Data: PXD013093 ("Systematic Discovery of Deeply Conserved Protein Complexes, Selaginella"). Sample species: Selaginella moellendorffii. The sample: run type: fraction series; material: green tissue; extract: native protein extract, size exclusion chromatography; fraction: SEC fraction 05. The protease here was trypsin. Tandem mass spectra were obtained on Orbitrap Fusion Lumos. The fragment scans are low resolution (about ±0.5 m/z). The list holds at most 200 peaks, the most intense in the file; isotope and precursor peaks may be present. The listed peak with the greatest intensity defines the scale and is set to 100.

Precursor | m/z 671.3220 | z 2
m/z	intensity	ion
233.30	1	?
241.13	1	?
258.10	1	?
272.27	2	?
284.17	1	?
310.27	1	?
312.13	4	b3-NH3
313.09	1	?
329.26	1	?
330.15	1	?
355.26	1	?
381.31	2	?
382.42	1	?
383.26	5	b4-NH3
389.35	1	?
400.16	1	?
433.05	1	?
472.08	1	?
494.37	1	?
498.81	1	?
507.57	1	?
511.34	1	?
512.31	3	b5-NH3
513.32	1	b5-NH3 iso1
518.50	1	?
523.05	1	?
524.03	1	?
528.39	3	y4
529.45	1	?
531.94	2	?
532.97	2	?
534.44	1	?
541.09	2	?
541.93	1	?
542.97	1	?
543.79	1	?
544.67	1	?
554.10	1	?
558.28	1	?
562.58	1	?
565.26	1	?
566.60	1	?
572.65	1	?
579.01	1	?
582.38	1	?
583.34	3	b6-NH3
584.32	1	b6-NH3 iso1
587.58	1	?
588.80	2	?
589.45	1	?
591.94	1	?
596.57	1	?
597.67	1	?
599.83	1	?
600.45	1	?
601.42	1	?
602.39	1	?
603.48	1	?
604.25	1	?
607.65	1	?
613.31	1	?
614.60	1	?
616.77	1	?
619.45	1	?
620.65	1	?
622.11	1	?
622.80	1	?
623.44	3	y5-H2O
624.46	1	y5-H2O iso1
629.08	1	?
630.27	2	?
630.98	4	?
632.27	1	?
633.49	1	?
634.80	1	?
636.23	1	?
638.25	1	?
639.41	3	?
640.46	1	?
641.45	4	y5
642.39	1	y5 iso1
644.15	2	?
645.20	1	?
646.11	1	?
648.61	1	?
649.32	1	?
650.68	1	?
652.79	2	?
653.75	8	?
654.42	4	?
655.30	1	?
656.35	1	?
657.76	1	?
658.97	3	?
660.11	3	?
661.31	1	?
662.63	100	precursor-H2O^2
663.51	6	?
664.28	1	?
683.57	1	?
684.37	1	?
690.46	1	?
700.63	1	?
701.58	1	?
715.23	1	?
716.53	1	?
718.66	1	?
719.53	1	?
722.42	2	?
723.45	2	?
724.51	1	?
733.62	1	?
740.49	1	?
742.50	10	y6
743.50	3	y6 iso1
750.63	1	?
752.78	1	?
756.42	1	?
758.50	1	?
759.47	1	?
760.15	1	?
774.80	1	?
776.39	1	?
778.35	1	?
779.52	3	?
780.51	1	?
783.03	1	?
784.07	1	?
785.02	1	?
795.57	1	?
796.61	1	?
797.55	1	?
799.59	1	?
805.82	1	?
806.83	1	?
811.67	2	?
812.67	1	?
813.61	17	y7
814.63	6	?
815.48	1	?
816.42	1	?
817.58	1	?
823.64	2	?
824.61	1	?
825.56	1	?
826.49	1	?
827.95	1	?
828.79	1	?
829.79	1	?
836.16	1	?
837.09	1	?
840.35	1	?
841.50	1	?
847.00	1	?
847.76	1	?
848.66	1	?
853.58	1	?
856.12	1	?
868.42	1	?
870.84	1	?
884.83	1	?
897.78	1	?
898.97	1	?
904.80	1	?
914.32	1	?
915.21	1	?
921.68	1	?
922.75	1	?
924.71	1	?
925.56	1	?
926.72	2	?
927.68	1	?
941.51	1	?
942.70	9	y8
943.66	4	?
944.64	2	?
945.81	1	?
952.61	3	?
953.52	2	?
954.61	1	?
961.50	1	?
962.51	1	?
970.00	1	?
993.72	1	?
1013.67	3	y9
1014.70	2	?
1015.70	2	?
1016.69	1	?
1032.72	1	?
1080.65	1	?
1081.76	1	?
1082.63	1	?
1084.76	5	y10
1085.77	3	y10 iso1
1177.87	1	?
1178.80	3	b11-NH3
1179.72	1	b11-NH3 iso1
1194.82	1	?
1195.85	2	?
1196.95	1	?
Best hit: QEAAEATLM[Oxidation]AYK
Certainty: 99%
Calculated monoisotopic mass: 1340.6282 Da
Error: +0.9 ppm
Share of listed intensity explained: 50%
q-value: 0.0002
Taxon: Selaginella moellendorffii
Precursor neutral mass: 1340.629 Da